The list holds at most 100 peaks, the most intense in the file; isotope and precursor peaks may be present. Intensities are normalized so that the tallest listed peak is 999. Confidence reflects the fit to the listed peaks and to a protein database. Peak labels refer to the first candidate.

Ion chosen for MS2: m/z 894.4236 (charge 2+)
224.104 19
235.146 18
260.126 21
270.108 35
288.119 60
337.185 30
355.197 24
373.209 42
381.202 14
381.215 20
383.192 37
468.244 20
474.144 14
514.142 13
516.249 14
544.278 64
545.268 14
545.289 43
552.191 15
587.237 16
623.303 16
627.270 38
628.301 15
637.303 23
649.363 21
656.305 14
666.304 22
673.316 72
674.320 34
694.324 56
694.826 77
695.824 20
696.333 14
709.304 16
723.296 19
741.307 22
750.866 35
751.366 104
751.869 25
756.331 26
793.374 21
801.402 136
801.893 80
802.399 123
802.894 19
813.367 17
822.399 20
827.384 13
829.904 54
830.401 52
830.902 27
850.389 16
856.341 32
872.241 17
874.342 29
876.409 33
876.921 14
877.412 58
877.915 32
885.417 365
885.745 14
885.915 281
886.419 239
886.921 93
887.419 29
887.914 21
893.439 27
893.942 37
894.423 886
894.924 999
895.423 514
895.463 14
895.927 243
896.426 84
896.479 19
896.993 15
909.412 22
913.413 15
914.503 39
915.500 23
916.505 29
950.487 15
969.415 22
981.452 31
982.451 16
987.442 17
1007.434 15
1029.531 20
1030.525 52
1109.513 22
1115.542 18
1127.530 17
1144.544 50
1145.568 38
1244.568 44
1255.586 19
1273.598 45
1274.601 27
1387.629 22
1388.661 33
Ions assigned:
381.215 → y3
544.278 → y4
673.316 → y5
801.402 → y6
914.503 → y7
1029.531 → y8
1144.544 → y9
1273.598 → y10
637.303 → y10 2+
1387.629 → y11
694.324 → y11 2+
750.866 → y12 2+
829.904 → y14 2+
288.119 → b3
874.342 → b8
987.442 → b9
1115.542 → b10
1244.568 → b11
656.305 → y5-NH3
896.479 → y7-H2O
1127.530 → y9-NH3
1255.586 → y10-H2O
628.301 → y10-H2O 2+
270.108 → b3-H2O
383.192 → b4-H2O
627.270 → b6-NH3
741.307 → b7-H2O
856.341 → b8-H2O
969.415 → b9-H2O
260.126 → a3
885.417 → p-H2O 2+
894.423 → p 2+
674.320 → y5 isotope
694.826 → y11 2+ isotope
802.399 → y6 isotope
830.401 → y14 2+ isotope
830.902 → y14 2+ 2nd isotope
885.915 → p-H2O 2+ isotope
886.419 → p-H2O 2+ 2nd isotope
886.921 → p-H2O 2+ 3rd isotope
894.924 → p 2+ isotope
895.423 → p 2+ 2nd isotope
895.927 → p 2+ 3rd isotope
915.500 → y7 isotope
1274.601 → y10 isotope
Candidate: EGTLNEDDLKEYFSK, 50%; else EGTINEDDLKEYFSK, 50%
Observed mass: 1786.833 Da

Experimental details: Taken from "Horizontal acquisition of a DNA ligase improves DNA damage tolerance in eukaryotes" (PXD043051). The biological material was derived from Adineta vaga. Recorded for this sample: material: whole animal soluble protein extract. Protease: trypsin. Run on timsTOF Pro.